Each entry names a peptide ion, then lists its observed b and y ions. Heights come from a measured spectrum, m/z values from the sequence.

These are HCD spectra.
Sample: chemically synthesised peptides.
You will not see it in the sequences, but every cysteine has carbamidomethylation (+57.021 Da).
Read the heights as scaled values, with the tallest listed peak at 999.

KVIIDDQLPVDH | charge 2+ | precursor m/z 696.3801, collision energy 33
156.077	609	y1
228.171	130	b2
271.104	539	y2
341.255	160	b3
370.172	50	y3
454.339	60	b4
467.225	999	y4
569.366	30	b5
580.309	80	y5
684.393	30	b6
708.367	20	y6
812.451	40	b7
823.394	50	y7
925.535	50	b8
938.421	80	y8
1051.505	70	y9
1164.589	70	y10

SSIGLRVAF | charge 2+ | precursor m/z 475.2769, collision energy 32
166.086	150	y1
175.071	100	b2
237.123	30	y2
388.245	20	y7²⁺
492.293	70	y4
605.377	110	y5
614.362	50	b6
662.398	999	y6
713.430	30	b7
775.482	280	y7
784.468	40	b8
862.515	30	y8

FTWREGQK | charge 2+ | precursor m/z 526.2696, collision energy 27
147.113	559	y1
249.123	519	b2
275.171	40	y2
332.193	260	y3
402.212	410	y6²⁺
452.735	799	y7²⁺
461.235	140	y4
591.304	150	b4
617.337	200	y5
720.346	280	b5
777.368	210	b6
803.416	999	y6
904.464	340	y7
905.426	999	b7

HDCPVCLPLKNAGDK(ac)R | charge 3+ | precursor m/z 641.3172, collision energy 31
175.119	140	y1
253.093	539	b2
345.224	999	y2
385.141	200	b6²⁺
413.124	170	b3
415.728	160	y7²⁺
517.273	200	y4
520.796	430	y9²⁺
588.310	210	y5
609.245	290	b5
667.821	50	b11²⁺
702.353	689	y6
755.414	500	y13²⁺
769.276	310	b6
789.364	290	b14²⁺
830.448	330	y7
835.429	589	y14²⁺
882.360	559	b7
892.943	360	y15²⁺
943.532	180	y8
1040.585	769	y9
1092.496	230	b9
1153.669	60	y10
1313.699	70	y11

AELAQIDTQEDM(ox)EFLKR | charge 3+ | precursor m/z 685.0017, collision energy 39
175.119	410	y1
201.087	999	b2
303.214	150	y2
314.171	250	b3
385.208	50	b4
416.298	140	y3
420.226	10	y6²⁺
477.739	20	y7²⁺
513.267	10	b5
542.261	10	y8²⁺
563.366	200	y4
656.814	50	y10²⁺
692.409	120	y5
714.327	30	y11²⁺
770.869	20	y12²⁺
839.444	70	y6
954.471	80	y7
1083.514	100	y8
1211.573	40	y9
1312.620	30	y10
1427.647	40	y11
1540.731	10	y12